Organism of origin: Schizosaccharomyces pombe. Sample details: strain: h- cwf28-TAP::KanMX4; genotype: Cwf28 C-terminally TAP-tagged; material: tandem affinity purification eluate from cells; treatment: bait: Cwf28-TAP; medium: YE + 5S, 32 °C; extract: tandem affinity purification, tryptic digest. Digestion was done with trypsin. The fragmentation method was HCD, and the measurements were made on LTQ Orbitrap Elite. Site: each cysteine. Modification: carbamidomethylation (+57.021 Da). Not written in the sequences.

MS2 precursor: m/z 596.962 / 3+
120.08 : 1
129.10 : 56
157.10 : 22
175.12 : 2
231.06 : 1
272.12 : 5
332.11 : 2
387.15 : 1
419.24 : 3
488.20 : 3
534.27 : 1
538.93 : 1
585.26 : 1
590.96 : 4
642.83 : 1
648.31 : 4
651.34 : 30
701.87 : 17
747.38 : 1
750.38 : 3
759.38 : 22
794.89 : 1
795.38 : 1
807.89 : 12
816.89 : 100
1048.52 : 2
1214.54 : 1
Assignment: GVDDTPRPGFVNDMLR
Estimated probability: 99%
Mods: none; Elemental formula: C76H121N23O25S; Backbone bonds with an ion: 10 of 15; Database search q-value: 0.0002; Protein's organism: Schizosaccharomyces pombe
Ions assigned: 120.08 = imm F, 129.10 = a2, 157.10 = b2, 175.12 = y1, 231.06 = DD internal, 272.12 = b3, 332.11 = DDT internal, 387.15 = b4, 419.24 = y3, 488.20 = b5, 534.27 = y4, 590.96 = precursor-H2O(3+), 642.83 = y11-NH3(2+), 648.31 = y5, 651.34 = y11(2+), 701.87 = y12(2+), 747.38 = y6, 750.38 = y13-H2O(2+), 759.38 = y13(2+), 807.89 = b15(2+), 816.89 = y14(2+), 1048.52 = y9